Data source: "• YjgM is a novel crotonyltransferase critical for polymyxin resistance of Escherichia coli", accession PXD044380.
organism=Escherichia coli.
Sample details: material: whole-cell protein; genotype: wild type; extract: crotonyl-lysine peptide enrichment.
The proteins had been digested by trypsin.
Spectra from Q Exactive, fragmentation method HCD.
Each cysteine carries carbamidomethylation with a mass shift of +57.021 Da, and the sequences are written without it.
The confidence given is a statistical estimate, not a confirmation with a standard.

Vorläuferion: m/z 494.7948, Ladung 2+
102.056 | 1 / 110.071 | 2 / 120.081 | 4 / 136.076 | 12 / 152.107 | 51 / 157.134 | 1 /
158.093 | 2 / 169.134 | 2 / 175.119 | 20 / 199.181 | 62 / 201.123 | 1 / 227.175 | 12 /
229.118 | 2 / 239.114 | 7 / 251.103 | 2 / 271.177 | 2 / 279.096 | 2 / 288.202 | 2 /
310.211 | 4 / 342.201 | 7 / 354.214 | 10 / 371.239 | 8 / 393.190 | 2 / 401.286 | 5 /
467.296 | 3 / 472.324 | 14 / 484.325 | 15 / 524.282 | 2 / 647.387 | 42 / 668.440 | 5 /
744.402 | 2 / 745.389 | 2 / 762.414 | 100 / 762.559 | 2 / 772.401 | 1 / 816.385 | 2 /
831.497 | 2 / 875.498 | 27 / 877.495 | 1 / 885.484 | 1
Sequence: LLDYLK[+68.0262]R
Certainty: confident
Modifications: crotonylation on K6
Formula: C47H77N11O12
Calculated mass: 987.5753 Da
Error: -0.3 ppm
Intensity explained: 75%
Bond coverage: 6 of 6
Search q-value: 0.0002
Protein match: Small ribosomal subunit protein uS15 (rpsO, Q8X9M2)
Position in protein: 66-72
Precursor neutral mass: 987.575 Da
Fragment ions: y1 +R at 175.119; y2 +K[+68.0262] at 371.239; y3 +L at 484.325; y4 +Y at 647.387; y5 +D at 762.414; y6 +L at 875.498; b2 +LL at 227.175; b3 +D at 342.201; y1-NH3 at 158.093; y2-NH3 at 354.214; y3-NH3 at 467.296; y5-H2O at 744.402; y5-NH3 at 745.389; a2 at 199.181; int(LD-CO) at 201.123; int(LD) at 229.118; int(DY-CO) at 251.103; int(DY) at 279.096; int(LK[+68.0262]) at 310.211; imm. Y at 136.076